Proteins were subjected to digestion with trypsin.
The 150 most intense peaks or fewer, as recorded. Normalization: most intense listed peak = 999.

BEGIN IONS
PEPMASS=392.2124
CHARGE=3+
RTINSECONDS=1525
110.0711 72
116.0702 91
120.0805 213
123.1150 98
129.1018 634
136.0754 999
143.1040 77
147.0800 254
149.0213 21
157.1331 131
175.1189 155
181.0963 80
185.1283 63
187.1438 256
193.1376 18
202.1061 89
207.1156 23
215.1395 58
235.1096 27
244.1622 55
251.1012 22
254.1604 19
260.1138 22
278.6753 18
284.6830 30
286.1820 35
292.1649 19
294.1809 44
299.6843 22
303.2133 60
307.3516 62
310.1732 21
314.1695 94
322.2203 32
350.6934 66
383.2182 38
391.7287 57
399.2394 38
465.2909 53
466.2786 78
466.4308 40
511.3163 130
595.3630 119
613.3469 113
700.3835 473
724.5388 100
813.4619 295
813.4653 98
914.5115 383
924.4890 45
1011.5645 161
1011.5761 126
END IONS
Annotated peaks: immonium F = 120.0805; immonium Y = 136.0754; y(1) = 175.1189; int. TL-CO = 187.1438; int. TL = 215.1395; int. SF = 235.1096; int. YK = 292.1649; y(2) = 303.2133; y(5)^2 = 350.6934; y(3) = 466.2786; y(4) = 613.3469; y(5) = 700.3835; y(6) = 813.4619; y(7) = 914.5115; y(8) = 1011.5645
Sequence: YPTLSFYKR [almost certain, 99%]
Formula: C57H83N13O14
Calculated mass: 1173.6182 Da
Mass error: -2.4 ppm
Cleavages seen: 8 of 8
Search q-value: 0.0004